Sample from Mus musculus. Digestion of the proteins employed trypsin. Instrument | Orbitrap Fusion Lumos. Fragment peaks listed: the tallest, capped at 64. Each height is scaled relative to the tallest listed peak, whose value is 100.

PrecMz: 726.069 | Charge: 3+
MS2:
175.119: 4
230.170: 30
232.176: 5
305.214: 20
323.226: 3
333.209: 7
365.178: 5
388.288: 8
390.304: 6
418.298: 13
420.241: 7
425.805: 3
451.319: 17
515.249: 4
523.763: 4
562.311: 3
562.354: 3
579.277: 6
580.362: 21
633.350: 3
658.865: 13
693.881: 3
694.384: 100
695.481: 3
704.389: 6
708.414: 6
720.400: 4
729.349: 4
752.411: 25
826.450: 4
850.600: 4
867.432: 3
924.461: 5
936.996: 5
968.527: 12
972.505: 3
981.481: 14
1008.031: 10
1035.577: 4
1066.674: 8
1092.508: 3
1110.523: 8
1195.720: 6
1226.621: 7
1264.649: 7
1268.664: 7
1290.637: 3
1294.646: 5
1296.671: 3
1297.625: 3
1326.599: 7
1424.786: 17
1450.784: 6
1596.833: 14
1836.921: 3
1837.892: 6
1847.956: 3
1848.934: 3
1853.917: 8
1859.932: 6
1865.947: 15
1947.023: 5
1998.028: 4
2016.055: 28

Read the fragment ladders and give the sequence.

Precursor: m/z 726.069; charge: 3+; neutral mass: 2175.185 Da.

Stepping through the y ions from the C-terminus, beginning from water plus a proton (19.018):
y1 451.319: +432.301 = K(+304.21)
y2 580.362: +129.043 = E
y4 752.411: +172.049 = perhaps D + G (order unknown)
y5 867.432: +115.021 = D
y6 924.461: +57.029 = G
y7 981.481: +57.020 = G
y8 1110.523: +129.042 = E
y10 1326.599: +216.076 = perhaps C + L/I, or D + T, or E + S (order unknown)
Last y ion to whole peptide (MH+): 849.59 = perhaps K(+304.21) + L/I, after taking off the terminal +304.21 (order unknown)

We read the b series from the N-terminus, starting from a proton (1.007):
b1 418.298: +417.291 = L/I with the terminal +304.21
b2 850.600: +432.302 = K(+304.21)
b4 1066.674: +216.074 = perhaps C + L/I, or D + T, or E + S (order unknown)
b5 1195.720: +129.046 = E
b ion 1424.786: +229.066 = perhaps D + N (order unknown)
b ion 1596.833: +172.047 = perhaps D + G (order unknown)
The last b ion falls 561.35 short of MH+ minus water, which corresponds to perhaps E + K(+304.21) (order unknown)

Putting the steps together: [+304.2071]-LK[+304.2071][216.074]EGGD[172.047]EK[+304.2071]. This is not a full sequence. L stands for leucine or isoleucine, which have the same mass.

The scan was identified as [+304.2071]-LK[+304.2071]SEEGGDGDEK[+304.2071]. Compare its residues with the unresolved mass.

216.074: SE, 216.075 by calculation
172.047: GD, 172.048 by calculation
Peptide mass: 2175.184 Da (calculated).

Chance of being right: 99%
Annotated peaks:
451.319: y_1
580.362: y_2
752.411: y_4
867.432: y_5
924.461: y_6
981.481: y_7
1110.523: y_8
1326.599: y_10
418.298: b_1
850.600: b_2
425.805: b_2^2+
1066.674: b_4
1195.720: b_5
1424.786: b_8
1596.833: b_10
562.354: y_2-18
1092.508: y_8-18
704.389: b_8-17^2+
390.304: a_1
305.214: whole tag